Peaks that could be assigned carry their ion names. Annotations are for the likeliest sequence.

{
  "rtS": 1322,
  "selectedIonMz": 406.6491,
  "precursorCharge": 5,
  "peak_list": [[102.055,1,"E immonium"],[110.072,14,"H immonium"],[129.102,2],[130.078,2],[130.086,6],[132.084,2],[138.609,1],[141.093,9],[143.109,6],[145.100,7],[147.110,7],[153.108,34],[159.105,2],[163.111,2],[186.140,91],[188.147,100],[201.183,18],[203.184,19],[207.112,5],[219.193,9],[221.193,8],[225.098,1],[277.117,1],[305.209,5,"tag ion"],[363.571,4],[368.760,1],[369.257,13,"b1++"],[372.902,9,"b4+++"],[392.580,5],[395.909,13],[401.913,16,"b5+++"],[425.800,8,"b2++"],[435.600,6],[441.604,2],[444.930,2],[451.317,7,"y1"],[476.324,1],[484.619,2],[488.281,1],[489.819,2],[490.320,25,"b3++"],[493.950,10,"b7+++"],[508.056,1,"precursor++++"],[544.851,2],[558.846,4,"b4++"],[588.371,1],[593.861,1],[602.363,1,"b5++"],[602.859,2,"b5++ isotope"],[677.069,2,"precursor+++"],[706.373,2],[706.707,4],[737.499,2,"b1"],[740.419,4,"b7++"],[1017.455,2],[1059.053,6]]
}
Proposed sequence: [iTRAQ8plex]-K[iTRAQ8plex]IEHSFEVK[iTRAQ8plex]
Assignment confidence: 0.99
Modifications: an iTRAQ 8-plex tag on the N-terminus, an iTRAQ 8-plex tag on K1 and an iTRAQ 8-plex tag on K9
Molecular formula: C72[13C]21H153N22[15N]3O24
Cleavages seen: 7 of 8
Neutral mass: 2028.209 Da
Stretches of unproven order: F6-E7

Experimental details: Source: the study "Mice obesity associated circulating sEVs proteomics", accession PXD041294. Sample conditions: organism: Mus musculus; strain: C57BL/6; material: circulating small extracellular vesicles from blood; extract: ultracentrifugation-purified small extracellular vesicles, tryptic peptides; diet: control diet and high fat diet samples mixed (iTRAQ). The protease here was trypsin. Instrument: Q Exactive.